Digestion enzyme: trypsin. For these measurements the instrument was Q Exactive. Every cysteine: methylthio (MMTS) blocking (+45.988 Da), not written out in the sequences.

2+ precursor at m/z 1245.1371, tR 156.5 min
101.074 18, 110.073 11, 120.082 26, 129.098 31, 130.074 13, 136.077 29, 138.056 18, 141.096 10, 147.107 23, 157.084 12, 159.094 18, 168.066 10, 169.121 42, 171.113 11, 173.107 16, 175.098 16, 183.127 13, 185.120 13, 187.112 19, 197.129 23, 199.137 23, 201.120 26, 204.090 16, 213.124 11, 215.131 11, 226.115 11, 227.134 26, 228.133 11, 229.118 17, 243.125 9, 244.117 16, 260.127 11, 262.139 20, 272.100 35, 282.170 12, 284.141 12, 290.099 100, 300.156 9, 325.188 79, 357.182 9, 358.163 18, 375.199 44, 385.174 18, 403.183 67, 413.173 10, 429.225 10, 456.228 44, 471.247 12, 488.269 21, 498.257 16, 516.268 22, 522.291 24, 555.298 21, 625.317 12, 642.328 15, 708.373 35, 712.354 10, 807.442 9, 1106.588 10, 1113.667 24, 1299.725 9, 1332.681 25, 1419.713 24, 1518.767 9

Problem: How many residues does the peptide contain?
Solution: 22 residues in total.

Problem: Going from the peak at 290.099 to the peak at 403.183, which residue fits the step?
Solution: For a gap of 113.084, the match is leucine or isoleucine (L/I), with residue mass 113.084.

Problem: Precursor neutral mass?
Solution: 2488.260 Da, i.e. (m/z − 1.00728) × 2.

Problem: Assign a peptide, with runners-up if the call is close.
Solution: SSDLLPVQMVSPEGELVWFLDK
Confidence in the match: 0.99

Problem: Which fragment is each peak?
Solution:
290.099	b_3
325.188	internal PVQ
403.183	b_4
456.228	internal PVQM
708.373	y_5
120.082	immonium F
1332.681	y_11
1419.713	y_12
522.291	y_4
516.268	b_5
488.269	a_5
555.298	internal PVQMV
262.139	y_2
159.094	immonium W
385.174	b_4-H2O
498.257	b_5-H2O
642.328	internal PVQMVS
625.317	internal PEGELV
1106.588	y_9
1518.767	y_13
300.156	internal GEL
807.442	y_6

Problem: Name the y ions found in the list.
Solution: y2, y4, y5, y6, y9, y11, y12 and y13.

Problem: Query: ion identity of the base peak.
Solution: At m/z 290.099: b_3, corresponding to the first 3 residues (SSD), charge 1+.